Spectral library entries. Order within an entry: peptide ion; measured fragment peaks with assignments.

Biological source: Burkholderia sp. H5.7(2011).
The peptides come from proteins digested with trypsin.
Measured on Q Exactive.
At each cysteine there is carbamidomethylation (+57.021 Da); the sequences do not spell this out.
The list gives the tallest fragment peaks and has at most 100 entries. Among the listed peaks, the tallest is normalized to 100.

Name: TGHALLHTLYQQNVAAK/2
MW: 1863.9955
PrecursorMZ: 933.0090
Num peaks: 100
129.103 7 y1-H2O
136.076 6 imm Y
147.113 9 y1
175.119 6
209.105 4 internal HA
217.083 9
218.150 11 y2
226.120 4
263.140 3
277.156 6 internal LY
288.156 3
289.188 21 y3
296.136 22 b3
316.151 37
339.179 5 a4
367.173 27 b4
376.224 8
388.257 6 y4
429.235 4
451.220 9
452.265 8 a5
461.255 4
462.247 3 b5-H2O
479.214 23
480.259 33 b5
491.255 4
493.231 5
502.301 6 y5
506.274 4
547.281 3
548.275 12
564.305 11
565.349 6 a6
574.288 7
575.335 6 b6-H2O
588.282 12
592.298 21
593.343 31 b6
618.334 5 b11^2
619.318 13
630.361 6 y6
637.819 13
673.360 5 b12-H2O^2
682.360 9 b12^2
691.374 5
694.360 10
702.408 6 a7
716.874 3
725.387 4
730.394 19 b7
730.875 7 b13-NH3^2
739.383 27 b13^2
756.377 20
758.421 7 y7
766.407 4
774.919 4
775.893 11
780.408 5 b14-NH3^2
785.447 4 y14^2
788.918 15 b14^2
813.436 4 b8-H2O
815.925 4 b15-NH3^2
819.420 5
824.434 8 b15^2
825.425 9
831.449 8 b8
853.977 6 y15^2
859.956 4 b16^2
884.435 16
911.482 5
915.471 3
921.479 12 y8
924.010 11 p-H2O^2
924.500 17 p-NH3^2
926.527 6 b9-H2O
944.540 7 b9
984.493 4
1034.572 8 y9
1047.500 27
1090.589 6
1107.598 9 b10
1118.540 18
1135.614 18 y10
1158.537 6
1175.559 100
1235.654 9 b11
1254.659 4 y11-H2O
1255.647 4 y11-NH3
1272.672 34 y11
1274.629 51
1363.700 4 b12
1385.759 14 y12
1387.715 21
1477.762 4 b13
1498.831 7 y13
1499.854 7
1550.780 6
1551.755 3
1569.874 5 y14
1576.835 5 b14
Match probability: 99%

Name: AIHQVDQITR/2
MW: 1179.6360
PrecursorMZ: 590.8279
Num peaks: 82
84.045 1 imm Q-NH3
84.081 8
86.097 17 imm L/I
101.071 4 imm Q
102.055 1
110.072 65 imm H
112.088 1 imm R-NH3
116.071 1
120.081 7
129.103 11
130.087 1
136.076 4
138.066 4
143.119 4
147.113 5
155.093 7
157.134 19 a2
158.092 2 y1-NH3
166.062 4
171.113 4
175.119 19 y1
185.128 2 b2
191.117 1
207.752 6
242.151 2 internal QI
246.157 2
248.114 1
249.098 7
251.151 3 internal IH
259.140 2 y2-NH3
266.125 21 internal HQ
272.174 3
276.167 5 y2
278.198 1
303.648 1
304.178 14 b3-H2O
322.188 35 b3
339.215 5
347.182 1
365.189 2
389.250 3 y3
407.207 1
421.228 4 y7-H2O^2
430.233 2 y7^2
438.727 1
450.247 10 b4
470.719 1
480.220 4 internal HQVD
481.247 23
489.761 4 y8-H2O^2
490.253 1 y8-NH3^2
498.765 100 y8^2
501.277 1
517.310 22 y4
533.795 1
537.779 1
549.313 1 b5
555.308 4 y9^2
560.296 2
573.317 6
582.306 6
632.338 21 y5
633.329 5
646.326 4 b6-H2O
651.333 3
664.340 3 b6
665.351 1
714.378 1 y6-NH3
715.359 6
729.355 1
731.405 48 y6
792.402 2 b7
793.368 1
811.432 3
841.458 6 y7-H2O
842.442 8 y7-NH3
859.464 70 y7
876.424 1
940.431 1
996.525 18 y8
997.516 5
1011.474 1
Match probability: 99%

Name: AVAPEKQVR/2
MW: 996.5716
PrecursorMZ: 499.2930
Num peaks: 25
70.066 15 imm P
72.082 14 imm V
84.081 7 imm K-NH3
86.097 2
89.878 2
127.086 3
129.102 10
143.118 48 a2
169.098 3 internal AP
171.113 63 b2
175.119 7 y1
197.129 3
199.107 2 internal PE-CO
201.087 2
207.982 12
227.104 7 internal PE
242.150 10 b3
303.665 6
378.721 100 y6^2
402.244 7 y3
414.240 59 y7^2
530.338 16 y4
659.386 16 y5
756.436 75 y6
827.472 40 y7
Match probability: 99%

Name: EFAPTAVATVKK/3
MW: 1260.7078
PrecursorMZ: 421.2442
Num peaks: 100
101.072 13
102.055 16 a1
110.072 8
115.087 6
120.081 69 imm F
129.066 23
129.103 100 y1-H2O
130.087 18 y1-NH3
136.076 19
141.102 21
143.118 56
145.098 13
147.113 38 y1
155.082 21
159.077 11
169.097 17
171.113 61
173.092 16
173.129 6
175.119 30
177.102 7
181.097 23
185.165 8
186.092 11
187.071 8
191.118 6
197.129 14
199.108 33
200.103 26
208.986 5
215.139 6
226.156 9
228.171 13
231.113 93
238.165 5 y4^2
244.166 43
249.124 41 a2
252.135 26 internal APT-H2O
254.149 13 internal TAV-H2O
257.198 10 y2-H2O
259.108 26 b2-H2O
270.145 28 internal APT
271.177 8
272.162 7 internal TAV
275.208 35 y2
277.119 9 b2
278.115 6
278.184 11
299.171 6
299.523 11
302.149 7
305.527 30 y9^3
306.158 7
315.204 17
325.187 6
330.145 8 b3-H2O
341.219 14
343.198 7 internal TAVA
353.217 6
369.214 15 internal PTAV
374.276 12 y3
400.255 9 y8-H2O^2
409.263 9 y8^2
412.255 8
414.255 5
424.255 8
426.235 6
428.287 11
440.252 8 internal PTAVA
448.781 10 y9-H2O^2
457.788 91 y9^2
469.225 9
475.324 31 y4
493.309 13 y10^2
510.232 7
523.290 11
525.302 7
528.247 6 b5-H2O
528.350 10 y5-H2O
541.371 15
542.376 32
546.361 72 y5
555.362 30
581.268 5
598.267 12
617.292 6 b6
622.355 6
627.418 7 y6-H2O
637.240 5
641.445 18
645.432 41 y6
672.336 29
712.481 9
716.468 69 y7
743.392 10
769.502 18
799.501 8 y8-H2O
817.516 67 y8
827.499 12
914.556 7
Match probability: 99%

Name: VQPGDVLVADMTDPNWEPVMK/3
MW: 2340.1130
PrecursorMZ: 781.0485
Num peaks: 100
169.135 8 internal PV-CO
171.113 5 internal VA
175.120 12
185.166 3 internal VL-CO
187.072 4 internal AD
194.082 5
197.128 16 internal PV
200.140 10 a2
201.124 4
211.109 21 b2-NH3
212.102 19 internal PN
213.160 3 internal VL
215.140 4
219.081 4
228.135 55 b2
243.135 5
244.166 11
260.145 3 y2-H2O
270.110 33 internal PGD
278.154 25 y2
286.142 5 internal VAD
328.168 3 internal PVM
330.111 4
338.184 4
341.183 19
369.176 41 internal PGDV
370.185 4
398.183 10 internal PNW
404.730 4
437.254 8
454.268 12
464.251 8
474.277 100 y4
480.211 8 b5-NH3
482.262 33 internal PGDVL
492.236 4 y8-NH3^2
500.749 33 y8^2
527.226 13 internal PNWE
553.332 10
581.330 36 internal PGDVLV
585.305 14 y5-H2O
593.300 4
596.310 14 b6
597.300 3
603.305 25
604.296 9
642.869 4
652.366 13
653.329 4
654.334 4
691.359 5
692.355 12 b7-NH3
709.391 32 b7
716.369 20
721.380 3
723.343 3 internal PNWEPV
749.391 3
755.404 4
766.413 16
767.402 43
789.394 19 y6
790.415 5
808.451 15 b8
821.428 4
828.396 5
845.414 32
853.420 3
854.409 5
879.497 15 b9
880.487 11
881.479 4
898.435 5
903.450 19 y7
904.437 5
958.499 4
966.507 8
982.486 5 y8-H2O
994.514 12 b10
999.490 4
1000.496 93 y8
1008.528 13
1009.543 19
1011.537 4
1015.539 19
1036.057 4
1096.507 4
1097.495 4 y9-H2O
1114.513 11
1115.522 24 y9
1125.571 4 b11
1129.584 12
1130.576 17
1140.565 4
1216.570 16 y10
1277.656 4
1334.678 3
1335.729 4
1462.629 10 y12
1533.675 5 y13
1534.654 9
Match probability: 99%

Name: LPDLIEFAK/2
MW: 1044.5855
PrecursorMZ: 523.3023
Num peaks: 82
74.061 2
84.045 1 imm E-H2O
84.081 11 imm K-NH3
86.097 100 imm L/I
98.061 3
101.071 4
102.055 1 imm E
110.072 5
120.081 10 imm F
126.056 1
129.067 1
129.092 1
129.102 14 y1-H2O
130.087 7 y1-NH3
136.076 5
141.103 1
143.119 2
147.113 16 y1
157.134 7
169.134 2
175.119 3
177.104 1
183.149 18 a2
185.092 14 internal PD-CO
185.129 5
187.144 17
197.129 4
200.140 2 y2-H2O
201.124 4 y2-NH3
211.144 10 b2
213.087 34 internal PD
213.109 1
213.162 1
215.140 5 internal IE-CO
218.150 9 y2
221.131 1
227.175 1 internal LI
229.118 2 internal DL
242.151 4
243.132 3 internal IE
246.183 1
269.160 5
298.177 4 a3
326.172 24 b3
342.205 2 internal DLI
348.157 1 internal EFA
356.218 4 internal LIE
362.216 1
365.219 17 y3
390.204 2 internal IEF
393.250 2
411.259 5 a4
412.226 1
439.256 8 b4
457.752 4 y8-H2O^2
466.759 99 y8^2
471.247 4 internal DLIE
476.256 4 y4-H2O
494.261 21 y4
505.276 3
568.298 8 internal PDLIE
582.326 1
590.325 1
607.346 24 y5
618.312 3
648.323 1
656.394 4
657.404 5
680.408 1
687.366 1
715.368 5 internal PDLIEF
720.430 32 y6
758.406 1
786.395 3
817.417 1
831.437 3
835.457 54 y7
840.421 1
861.487 4
862.469 1
932.512 32 y8
934.502 2
Match probability: 99%